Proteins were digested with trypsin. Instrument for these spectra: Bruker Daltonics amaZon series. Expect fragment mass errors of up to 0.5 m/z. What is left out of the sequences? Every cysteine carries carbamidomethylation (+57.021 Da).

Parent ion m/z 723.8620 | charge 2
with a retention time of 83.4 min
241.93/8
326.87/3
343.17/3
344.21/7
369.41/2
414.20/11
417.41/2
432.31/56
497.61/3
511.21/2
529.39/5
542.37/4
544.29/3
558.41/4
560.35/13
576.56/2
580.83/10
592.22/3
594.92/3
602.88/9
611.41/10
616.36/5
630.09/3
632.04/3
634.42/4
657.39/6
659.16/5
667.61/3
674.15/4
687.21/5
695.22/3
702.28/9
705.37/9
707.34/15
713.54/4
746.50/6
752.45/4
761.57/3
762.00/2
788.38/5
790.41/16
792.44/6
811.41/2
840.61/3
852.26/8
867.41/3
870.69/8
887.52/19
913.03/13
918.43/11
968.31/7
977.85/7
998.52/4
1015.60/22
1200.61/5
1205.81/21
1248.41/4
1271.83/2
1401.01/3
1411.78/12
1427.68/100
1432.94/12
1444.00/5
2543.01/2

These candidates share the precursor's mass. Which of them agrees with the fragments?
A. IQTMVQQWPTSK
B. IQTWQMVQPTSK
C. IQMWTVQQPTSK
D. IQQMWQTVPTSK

Choice B, IQTWQMVQPTSK. Matches (b and y ions) = 8 for A, 15 for B, 9 for C and 8 for D.

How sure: 99%
Fragment annotation: 343.17 = b3 | 414.20 = y4-H2O | 432.31 = y4 | 511.21 = b4-H2O | 529.39 = b4 | 542.37 = y5-H2O | 560.35 = y5 | 657.39 = b5 | 667.61 = y11²⁺ | 788.38 = b6 | 790.41 = y7 | 870.69 = b7-NH3 | 887.52 = b7 | 918.43 = y8 | 998.52 = b8-NH3 | 1015.60 = b8 | 1205.81 = y10